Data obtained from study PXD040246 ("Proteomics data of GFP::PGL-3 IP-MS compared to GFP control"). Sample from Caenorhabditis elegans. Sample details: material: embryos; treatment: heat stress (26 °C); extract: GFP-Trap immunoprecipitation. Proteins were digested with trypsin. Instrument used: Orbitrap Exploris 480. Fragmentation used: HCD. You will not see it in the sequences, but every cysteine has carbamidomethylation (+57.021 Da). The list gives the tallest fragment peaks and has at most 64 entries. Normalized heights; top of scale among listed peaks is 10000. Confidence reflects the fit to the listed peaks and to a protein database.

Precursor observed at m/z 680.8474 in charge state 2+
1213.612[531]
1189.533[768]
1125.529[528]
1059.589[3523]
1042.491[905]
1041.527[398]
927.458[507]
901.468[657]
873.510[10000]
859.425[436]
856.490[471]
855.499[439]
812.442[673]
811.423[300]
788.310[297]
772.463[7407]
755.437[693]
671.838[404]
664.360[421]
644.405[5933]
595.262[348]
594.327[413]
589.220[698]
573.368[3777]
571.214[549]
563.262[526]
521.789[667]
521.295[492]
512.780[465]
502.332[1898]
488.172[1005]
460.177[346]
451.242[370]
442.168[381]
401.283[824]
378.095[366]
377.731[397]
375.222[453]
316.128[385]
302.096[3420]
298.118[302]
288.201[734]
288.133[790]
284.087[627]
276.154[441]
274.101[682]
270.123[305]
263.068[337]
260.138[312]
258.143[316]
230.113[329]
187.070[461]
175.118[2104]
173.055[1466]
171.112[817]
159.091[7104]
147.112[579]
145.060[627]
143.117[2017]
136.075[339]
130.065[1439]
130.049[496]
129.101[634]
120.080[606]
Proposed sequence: DGEWTQAATLIR (almost certain)
Mods: none; Molecular formula: C59H93N17O20; Share of listed intensity explained: 77%; Protein's organism: Caenorhabditis elegans; Measured neutral mass: 1359.680 Da
Fragment ions:
1213.612[531] <?>
1189.533[768] <?>
1125.529[528] <?>
1059.589[3523] <y9+>
1042.491[905] <?>
1041.527[398] <?>
927.458[507] <?>
901.468[657] <?>
873.510[10000] <y8+>
859.425[436] <?>
856.490[471] <y8-NH3+>
855.499[439] <y8-H2O+>
812.442[673] <?>
811.423[300] <?>
788.310[297] <b7+>
772.463[7407] <y7+>
755.437[693] <y7-NH3+>
671.838[404] <p-H2O++>
664.360[421] <?>
644.405[5933] <y6+>
595.262[348] <?>
594.327[413] <?>
589.220[698] <b5+>
573.368[3777] <y5+>
571.214[549] <b5-H2O+>
563.262[526] <?>
521.789[667] <y9-NH3++>
521.295[492] <y9-H2O++>
512.780[465] <?>
502.332[1898] <y4+>
488.172[1005] <b4+>
460.177[346] <a4+>
451.242[370] <?>
442.168[381] <?>
401.283[824] <y3+>
378.095[366] <?>
377.731[397] <y7-H2O++>
375.222[453] <?>
316.128[385] <internal EW>
302.096[3420] <b3+>
298.118[302] <internal EW-H2O>
288.201[734] <y2+>
288.133[790] <internal WT>
284.087[627] <b3-H2O+>
276.154[441] <?>
274.101[682] <a3+>
270.123[305] <internal WT-H2O>
263.068[337] <?>
260.138[312] <internal WT-CO>
258.143[316] <?>
230.113[329] <internal TQ>
187.070[461] <internal GE>
175.118[2104] <y1+>
173.055[1466] <b2+>
171.112[817] <?>
159.091[7104] <imm W>
147.112[579] <?>
145.060[627] <a2+>
143.117[2017] <?>
136.075[339] <?>
130.065[1439] <?>
130.049[496] <?>
129.101[634] <?>
120.080[606] <?>